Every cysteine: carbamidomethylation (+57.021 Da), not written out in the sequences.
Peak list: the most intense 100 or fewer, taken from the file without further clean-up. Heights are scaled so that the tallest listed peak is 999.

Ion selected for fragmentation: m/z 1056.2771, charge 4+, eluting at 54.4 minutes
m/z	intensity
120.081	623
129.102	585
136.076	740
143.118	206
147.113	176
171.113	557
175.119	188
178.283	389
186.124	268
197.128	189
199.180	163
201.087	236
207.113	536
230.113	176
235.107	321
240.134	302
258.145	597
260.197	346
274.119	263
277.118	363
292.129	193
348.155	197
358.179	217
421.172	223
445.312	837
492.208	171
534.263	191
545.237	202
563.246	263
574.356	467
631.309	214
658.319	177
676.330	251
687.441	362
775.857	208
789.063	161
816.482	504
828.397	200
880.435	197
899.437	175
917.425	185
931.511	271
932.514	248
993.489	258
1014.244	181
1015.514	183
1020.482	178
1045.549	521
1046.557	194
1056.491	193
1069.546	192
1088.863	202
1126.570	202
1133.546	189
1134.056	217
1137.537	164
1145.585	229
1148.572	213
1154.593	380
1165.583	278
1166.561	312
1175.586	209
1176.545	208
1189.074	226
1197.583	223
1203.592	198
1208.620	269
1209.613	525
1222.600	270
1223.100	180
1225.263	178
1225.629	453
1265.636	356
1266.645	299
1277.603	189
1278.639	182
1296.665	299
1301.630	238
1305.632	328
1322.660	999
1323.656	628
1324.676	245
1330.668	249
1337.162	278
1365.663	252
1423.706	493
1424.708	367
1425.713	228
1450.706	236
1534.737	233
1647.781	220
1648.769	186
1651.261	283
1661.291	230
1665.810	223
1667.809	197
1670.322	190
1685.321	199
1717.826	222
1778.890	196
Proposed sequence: IGSFEAALLAYVDRDHAPLM[Oxidation]QEINQTGGYNDEIEGKLK (confidence 99%)
Bonds covered: 17 of 37
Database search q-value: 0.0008
Protein match: ATP synthase subunit alpha (atpA, P0ABB2)
Position in protein: 464-501
Identified fragments:
  1322.660 y12
  445.312 y4
  136.076 Imm-Y
  1323.656 y12 isotope
  120.081 Imm-F
  258.145 b3
  129.102 y1-H2O
  171.113 b2
  207.113 internal SF-CO
  1045.549 y9
  816.482 y7
  1423.706 y13
  574.356 y5
  1424.708 y13 isotope
  277.118 internal FE
  687.441 y6
  1265.636 y11
  260.197 y2
  1305.632 y12-NH3
  235.107 internal SF
  240.134 b3-H2O
  1266.645 y11 isotope
  931.511 y8
  1222.600 b22 2+
  1208.620 y10
  186.124 internal GK
  274.119 internal GSF-H2O
  676.330 b7
  932.514 y8 isotope
  1450.706 b26 2+
  201.087 internal EA
  1534.737 y14-NH3
  1425.713 y13 2nd isotope
  421.172 internal GSFE
  1665.810 y15
  358.179 internal PLM[Oxidation]
  143.118 a2
  348.155 internal FEA
  1778.890 y16
  1046.557 y9 isotope
  292.129 internal GSF
  534.263 internal YVDR
  1223.100 b22 2+ isotope
  658.319 b7-H2O
  147.113 y1
  230.113 internal QT

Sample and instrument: Material from Escherichia coli was analysed. The sample: run type: fraction series; strain: K12; material: cells; treatment: photo-leucine labelling and in-cell UV crosslinking; dose: 0.75 mM photo-leucine; time: 22 h growth; medium: M9 minimal medium with 0.2% glucose; extract: membrane fraction, crosslinked peptides enriched by SCX and SEC; fraction: SCX20_SEC6. Protease used: trypsin. Mass spectrometer: Orbitrap Fusion Lumos.